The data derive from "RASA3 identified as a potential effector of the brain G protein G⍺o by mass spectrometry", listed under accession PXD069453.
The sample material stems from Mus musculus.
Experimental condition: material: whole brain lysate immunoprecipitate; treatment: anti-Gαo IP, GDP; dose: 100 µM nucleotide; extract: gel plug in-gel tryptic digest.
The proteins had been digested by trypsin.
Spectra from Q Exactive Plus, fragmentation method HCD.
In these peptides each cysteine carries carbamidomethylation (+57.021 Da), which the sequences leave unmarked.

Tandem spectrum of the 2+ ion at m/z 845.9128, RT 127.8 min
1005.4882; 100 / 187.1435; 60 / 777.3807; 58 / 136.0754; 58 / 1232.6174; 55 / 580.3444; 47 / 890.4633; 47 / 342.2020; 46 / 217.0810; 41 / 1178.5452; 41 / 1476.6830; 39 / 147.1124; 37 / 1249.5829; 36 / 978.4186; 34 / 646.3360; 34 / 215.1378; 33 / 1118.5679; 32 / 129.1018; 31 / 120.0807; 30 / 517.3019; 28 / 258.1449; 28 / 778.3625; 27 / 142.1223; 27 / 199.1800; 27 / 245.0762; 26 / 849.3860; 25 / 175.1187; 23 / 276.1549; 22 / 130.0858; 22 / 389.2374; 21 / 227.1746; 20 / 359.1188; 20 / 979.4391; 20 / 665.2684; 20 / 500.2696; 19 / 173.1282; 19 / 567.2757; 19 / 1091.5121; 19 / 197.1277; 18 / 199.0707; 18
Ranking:
1) LTN[+0.9840]ENLDLMEQLEK [98%]
Modified residues: deamidation on N3
Molecular formula: C71H119N17O28S
Precursor error: -1.2 ppm
Explained intensity: 63%
Bonds covered: 11 of 13
Precursor neutral mass: 1689.811 Da
Residues whose order the peaks leave open: L1-T2, N3-E4
Identified fragments: 147.1124 -> y1+, 276.1549 -> y2+, 389.2374 -> y3+, 517.3019 -> y4+, 646.3360 -> y5+, 777.3807 -> y6+, 890.4633 -> y7+, 1005.4882 -> y8+, 1118.5679 -> y9+, 1232.6174 -> y10+, 1476.6830 -> y12+, 215.1378 -> b2+, 129.1018 -> y1-H2O+, 130.0858 -> y1-NH3+, 258.1449 -> y2-H2O+, 500.2696 -> y4-NH3+, 197.1277 -> b2-H2O+, 187.1435 -> a2+, 199.0707 -> internal TN[+0.9840]-H2O, 217.0810 -> internal TN[+0.9840], 245.0762 -> internal N[+0.9840]E, 342.2020 -> internal LDL, 359.1188 -> internal N[+0.9840]EN